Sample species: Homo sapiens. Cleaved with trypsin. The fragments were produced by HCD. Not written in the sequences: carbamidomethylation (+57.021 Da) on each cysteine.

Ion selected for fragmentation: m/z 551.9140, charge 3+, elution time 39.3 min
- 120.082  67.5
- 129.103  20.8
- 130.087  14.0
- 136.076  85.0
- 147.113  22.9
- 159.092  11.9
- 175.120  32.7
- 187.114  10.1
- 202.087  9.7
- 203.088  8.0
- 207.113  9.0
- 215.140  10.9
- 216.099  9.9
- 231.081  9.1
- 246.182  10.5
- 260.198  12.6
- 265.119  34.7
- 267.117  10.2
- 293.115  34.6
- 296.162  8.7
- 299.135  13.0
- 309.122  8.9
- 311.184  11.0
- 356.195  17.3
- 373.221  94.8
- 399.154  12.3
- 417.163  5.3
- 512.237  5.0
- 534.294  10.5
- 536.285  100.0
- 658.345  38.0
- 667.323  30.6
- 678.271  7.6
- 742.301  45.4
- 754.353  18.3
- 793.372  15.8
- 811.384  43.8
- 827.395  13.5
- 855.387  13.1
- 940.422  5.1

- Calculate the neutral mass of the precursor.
  1652.720 Da, where the mass equals 3 times (m/z − 1.00728).

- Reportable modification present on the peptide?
  No, nothing to report.

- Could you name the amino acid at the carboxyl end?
  R = arginine.

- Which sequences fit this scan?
    YESQTSFGSMYPTR - 99%

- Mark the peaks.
  - immonium F, 120.082
- immonium Y, 136.076
- y1, 175.120
- y3++, 187.114
- int(SQ), 216.099
- a2, 265.119
- b2, 293.115
- y3-NH3, 356.195
- y3, 373.221
- y4, 536.285
- y5, 667.323
- b6-H2O, 678.271
- y6, 754.353
- y7-H2O, 793.372
- y7, 811.384

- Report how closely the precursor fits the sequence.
  The m/z calculates to 551.9120, so the error is +3.7 ppm.